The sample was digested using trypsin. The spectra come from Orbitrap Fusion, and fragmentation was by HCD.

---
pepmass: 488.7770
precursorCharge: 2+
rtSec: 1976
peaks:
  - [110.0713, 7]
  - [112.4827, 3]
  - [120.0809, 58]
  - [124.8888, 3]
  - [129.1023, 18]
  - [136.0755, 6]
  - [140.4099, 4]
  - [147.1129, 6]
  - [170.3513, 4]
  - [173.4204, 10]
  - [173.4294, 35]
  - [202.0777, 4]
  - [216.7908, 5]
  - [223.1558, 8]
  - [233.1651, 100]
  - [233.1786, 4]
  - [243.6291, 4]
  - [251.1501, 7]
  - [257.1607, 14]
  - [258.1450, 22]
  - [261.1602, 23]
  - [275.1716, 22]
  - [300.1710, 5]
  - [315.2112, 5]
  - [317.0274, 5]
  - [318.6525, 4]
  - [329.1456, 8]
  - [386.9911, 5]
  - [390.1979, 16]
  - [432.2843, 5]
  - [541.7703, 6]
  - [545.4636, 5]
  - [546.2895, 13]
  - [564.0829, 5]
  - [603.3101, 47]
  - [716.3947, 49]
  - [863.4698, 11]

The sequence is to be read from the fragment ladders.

Precursor (2+) at m/z 488.7770: neutral mass 975.539 Da.

With water plus a proton (19.018) as the starting point, the y ladder from the C-terminus reads:
y1 147.1129: +128.0951 = K
y2 275.1716: +128.0587 = Q
y3 390.1979: +115.0263 = D
y(n) 546.2895: +156.0916 = a gap that fits R, or G + V (order open)
y(n) 603.3101: +57.0206 = G
y(n) 716.3947: +113.0846 = L/I
y(n) 863.4698: +147.0751 = F
Last y ion to whole peptide (MH+): 113.08 = L/I

Reading, N- to C-terminus: LFLG[156.0916 Da]DQK (unresolved stretches are given as masses). Any L could be I.

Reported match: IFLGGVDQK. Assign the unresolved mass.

- GV: calculated 156.090, observed 156.0916
Peptide mass: 975.539 Da (calculated).

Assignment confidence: 99%
Ions assigned: 120.0809 is imm F, 129.1023 is y1-H2O, 147.1129 is y1, 233.1651 is a2, 257.1607 is y2-H2O, 258.1450 is y2-NH3, 261.1602 is b2, 275.1716 is y2, 329.1456 is int. GGVD, 390.1979 is y3, 546.2895 is y5, 603.3101 is y6, 716.3947 is y7, 863.4698 is y8